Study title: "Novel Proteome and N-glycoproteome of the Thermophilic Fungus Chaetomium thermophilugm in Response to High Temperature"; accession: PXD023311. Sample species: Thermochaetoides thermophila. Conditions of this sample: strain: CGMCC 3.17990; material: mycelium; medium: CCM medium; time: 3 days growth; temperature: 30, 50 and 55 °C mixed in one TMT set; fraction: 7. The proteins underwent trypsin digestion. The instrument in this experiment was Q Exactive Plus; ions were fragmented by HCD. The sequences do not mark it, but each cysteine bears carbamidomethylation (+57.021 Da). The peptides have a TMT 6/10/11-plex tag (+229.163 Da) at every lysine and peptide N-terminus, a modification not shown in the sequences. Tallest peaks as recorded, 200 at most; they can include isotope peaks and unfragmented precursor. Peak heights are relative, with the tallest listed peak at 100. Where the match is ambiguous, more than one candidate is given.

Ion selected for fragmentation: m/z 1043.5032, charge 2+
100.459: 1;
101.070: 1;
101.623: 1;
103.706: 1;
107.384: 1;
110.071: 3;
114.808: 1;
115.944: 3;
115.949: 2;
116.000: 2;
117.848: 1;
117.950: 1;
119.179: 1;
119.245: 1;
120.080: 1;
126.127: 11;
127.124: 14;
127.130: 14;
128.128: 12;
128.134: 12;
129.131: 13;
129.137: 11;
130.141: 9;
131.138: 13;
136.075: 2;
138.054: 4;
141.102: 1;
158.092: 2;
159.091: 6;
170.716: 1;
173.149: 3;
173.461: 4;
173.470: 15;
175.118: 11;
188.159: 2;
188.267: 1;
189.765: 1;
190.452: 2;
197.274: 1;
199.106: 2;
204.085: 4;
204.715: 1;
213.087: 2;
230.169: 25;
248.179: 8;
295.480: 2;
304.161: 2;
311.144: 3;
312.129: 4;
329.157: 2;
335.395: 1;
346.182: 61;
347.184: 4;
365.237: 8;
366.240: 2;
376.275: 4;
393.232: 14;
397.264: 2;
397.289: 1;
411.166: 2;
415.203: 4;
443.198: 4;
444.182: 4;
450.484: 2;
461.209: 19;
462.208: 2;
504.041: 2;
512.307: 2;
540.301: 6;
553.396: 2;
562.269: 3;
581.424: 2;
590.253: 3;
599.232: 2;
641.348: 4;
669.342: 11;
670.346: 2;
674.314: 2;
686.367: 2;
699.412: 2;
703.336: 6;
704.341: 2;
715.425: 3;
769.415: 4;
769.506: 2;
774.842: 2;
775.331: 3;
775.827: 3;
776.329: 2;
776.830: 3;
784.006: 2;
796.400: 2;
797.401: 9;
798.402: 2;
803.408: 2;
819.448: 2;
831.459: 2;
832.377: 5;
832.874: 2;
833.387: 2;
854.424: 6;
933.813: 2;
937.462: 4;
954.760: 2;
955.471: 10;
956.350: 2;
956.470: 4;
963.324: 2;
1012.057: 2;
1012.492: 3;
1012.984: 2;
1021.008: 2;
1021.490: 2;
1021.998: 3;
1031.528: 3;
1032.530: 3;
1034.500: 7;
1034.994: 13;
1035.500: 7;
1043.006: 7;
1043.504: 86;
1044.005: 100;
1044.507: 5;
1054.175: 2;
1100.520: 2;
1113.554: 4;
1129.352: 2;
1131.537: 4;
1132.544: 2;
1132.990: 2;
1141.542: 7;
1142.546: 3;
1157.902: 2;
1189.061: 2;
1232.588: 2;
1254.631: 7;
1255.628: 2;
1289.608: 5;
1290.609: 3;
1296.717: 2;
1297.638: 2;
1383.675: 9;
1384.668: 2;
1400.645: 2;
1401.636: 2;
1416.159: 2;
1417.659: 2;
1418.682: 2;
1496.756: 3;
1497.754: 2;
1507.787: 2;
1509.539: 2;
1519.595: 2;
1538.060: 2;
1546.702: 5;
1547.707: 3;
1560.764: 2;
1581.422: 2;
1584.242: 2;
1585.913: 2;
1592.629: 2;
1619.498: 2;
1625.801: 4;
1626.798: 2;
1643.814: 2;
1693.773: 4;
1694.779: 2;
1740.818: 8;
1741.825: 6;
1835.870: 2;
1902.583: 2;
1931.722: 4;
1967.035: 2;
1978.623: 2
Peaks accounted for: 175.118 -> y1 +R | 346.182 -> y3 +GN | 461.209 -> y4 +N[+0.9840] | 590.253 -> y5 +E | 703.336 -> y6 +L | 832.377 -> y7 +E | 1131.537 -> y9 +WI | 1232.588 -> y10 +T | 1289.608 -> y11 +G | 1417.659 -> y12 +Q | 1546.702 -> y13 +E | 1693.773 -> y14 +F | 393.232 -> b1 +Y | 540.301 -> b2 +F | 669.342 -> b3 +E | 797.401 -> b4 +Q | 854.424 -> b5 +G | 955.471 -> b6 +T | 1141.542 -> b7 +W | 1254.631 -> b8 +I | 1383.675 -> b9 +E | 1496.756 -> b10 +L | 1625.801 -> b11 +E | 1740.818 -> b12 +N[+0.9840] | 158.092 -> y1-NH3 | 329.157 -> y3-NH3 | 443.198 -> y4-H2O | 444.182 -> y4-NH3 | 1400.645 -> y12-NH3 | 937.462 -> b6-H2O | 365.237 -> a1 | 512.307 -> a2 | 641.348 -> a3 | 1113.554 -> a7 | 1034.500 -> parent-H2O(2+) | 1034.994 -> parent-NH3(2+) | 1043.504 -> parent(2+) | 101.070 -> immonium Q | 120.080 -> immonium F | 136.075 -> immonium Y | 159.091 -> immonium W | 230.169 -> tag ion | 126.127 -> reporter | 127.124 -> reporter | 127.130 -> reporter | 128.128 -> reporter | 128.134 -> reporter | 129.131 -> reporter | 129.137 -> reporter | 130.141 -> reporter | 131.138 -> reporter | 347.184 -> y3 isotope | 366.240 -> a1 isotope | 462.208 -> y4 isotope | 670.346 -> b3 isotope | 704.341 -> y6 isotope | 798.402 -> b4 isotope | 833.387 -> y7 isotope | 956.470 -> b6 isotope | 1035.500 -> parent-NH3(2+) isotope | 1044.005 -> parent(2+) isotope | 1044.507 -> parent(2+) 2nd isotope | 1132.544 -> y9 isotope | 1142.546 -> b7 isotope | 1255.628 -> b8 isotope | 1290.609 -> y11 isotope | 1384.668 -> b9 isotope | 1401.636 -> y12-NH3 isotope | 1497.754 -> b10 isotope | 1547.707 -> y13 isotope | 1626.798 -> b11 isotope | 1694.779 -> y14 isotope | 1741.825 -> b12 isotope
Proposed peptides:
- YFEQGTWIELEN[+0.9840]GNR - near certain, 99%
PTMs: deamidation on N12
Chemical formula: C91[13C]4H137N22[15N]O30
Matched intensity: 75%
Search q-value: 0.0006
From protein: Nucleoporin NUP170 (NUP170, G0S7B6)
Organism: Chaetomium thermophilum
Order taken from the database: G13-N14